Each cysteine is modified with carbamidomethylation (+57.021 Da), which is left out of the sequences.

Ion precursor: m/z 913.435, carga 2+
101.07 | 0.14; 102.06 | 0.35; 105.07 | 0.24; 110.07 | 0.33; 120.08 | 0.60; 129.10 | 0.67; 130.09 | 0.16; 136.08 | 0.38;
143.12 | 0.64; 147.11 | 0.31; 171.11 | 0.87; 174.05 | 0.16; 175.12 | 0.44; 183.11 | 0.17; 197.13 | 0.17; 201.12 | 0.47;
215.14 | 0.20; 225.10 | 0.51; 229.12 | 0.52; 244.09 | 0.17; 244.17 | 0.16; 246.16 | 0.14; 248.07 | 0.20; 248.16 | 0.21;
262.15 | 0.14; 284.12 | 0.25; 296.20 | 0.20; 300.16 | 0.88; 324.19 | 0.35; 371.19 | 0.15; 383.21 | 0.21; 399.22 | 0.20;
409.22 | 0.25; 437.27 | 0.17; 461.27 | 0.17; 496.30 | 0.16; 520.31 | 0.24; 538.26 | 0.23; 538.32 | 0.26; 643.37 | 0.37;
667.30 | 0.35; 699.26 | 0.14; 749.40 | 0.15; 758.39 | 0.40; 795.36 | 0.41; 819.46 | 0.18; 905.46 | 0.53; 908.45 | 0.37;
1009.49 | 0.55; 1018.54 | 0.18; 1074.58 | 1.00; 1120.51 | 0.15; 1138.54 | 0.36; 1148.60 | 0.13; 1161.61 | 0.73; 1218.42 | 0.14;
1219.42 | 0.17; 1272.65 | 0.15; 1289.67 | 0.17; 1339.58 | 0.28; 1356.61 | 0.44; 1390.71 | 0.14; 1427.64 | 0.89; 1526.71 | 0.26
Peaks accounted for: 175.12 -> y_1, 262.15 -> y_2, 409.22 -> y_3, 538.26 -> y_4, 667.30 -> y_5, 795.36 -> y_6, 908.45 -> y_7, 1009.49 -> y_8, 1138.54 -> y_9, 1356.61 -> y_10, 1427.64 -> y_11, 1526.71 -> y_12, 171.11 -> b_2, 300.16 -> b_3, 399.22 -> b_4, 1339.58 -> y_10-NH3, 143.12 -> a_2, 197.13 -> int TL-H2O, 201.12 -> int VE-CO, 215.14 -> int TL, 229.12 -> int VE, 371.19 -> int LQE, 101.07 -> immonium Q, 102.06 -> immonium E, 120.08 -> immonium F
First choice: AVEVAW[Dioxidation]ETLQEEFSR
P(correct): 90%
PTMs: dioxidation on W6; Molecular formula: C80H120N20O29; Calculated monoisotopic mass: 1824.8530 Da; Bonds covered: 13 of 14; Organism: Homo sapiens; Precursor neutral mass: 1824.855 Da; Stretches of unproven order: A1-V2

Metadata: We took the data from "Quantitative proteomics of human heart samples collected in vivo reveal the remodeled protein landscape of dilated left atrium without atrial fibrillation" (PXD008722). Origin (species): Homo sapiens. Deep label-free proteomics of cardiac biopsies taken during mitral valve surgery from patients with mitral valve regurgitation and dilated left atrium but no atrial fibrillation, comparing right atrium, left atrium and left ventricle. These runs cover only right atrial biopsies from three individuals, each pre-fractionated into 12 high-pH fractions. Sample details: material: right atrium biopsy; clinical group: mitral valve regurgitation; fraction: 3. The digestion used trypsin. Setup: Q Exactive, HCD.